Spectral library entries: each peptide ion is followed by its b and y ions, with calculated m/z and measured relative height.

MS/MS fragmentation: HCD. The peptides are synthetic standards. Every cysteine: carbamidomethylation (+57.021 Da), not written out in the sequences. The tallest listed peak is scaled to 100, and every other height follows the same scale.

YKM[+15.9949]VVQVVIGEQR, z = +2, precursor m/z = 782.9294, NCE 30
175.119 31 y1
292.166 69 b2
303.178 31 y2
439.201 31 b3
489.242 56 y4
538.269 19 b4
602.326 50 y5
637.338 31 b5
701.394 94 y6
765.396 62 b6
800.462 62 y7
864.465 12 b7
928.521 100 y8
1027.589 88 y9
1126.658 56 y10
1273.693 50 y11

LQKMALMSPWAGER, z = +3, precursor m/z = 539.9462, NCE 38
175.119 33 y1
242.150 16 b2
304.162 3 y2
309.653 2 y5++
358.180 43 y6++
361.183 32 y3
370.245 2 b3
401.696 2 y7++
432.220 100 y4
501.285 7 b4
572.323 10 b5
618.299 95 y5
685.407 11 b6
715.352 98 y6
802.384 32 y7
816.447 2 b7
903.479 3 b8
933.425 8 y8
1046.509 2 y9
1117.546 3 y10
1248.586 2 y11

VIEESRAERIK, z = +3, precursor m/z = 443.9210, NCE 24
213.160 8 b2
430.259 3 y7++
494.780 6 y8++
559.302 100 y9++
615.844 31 y10++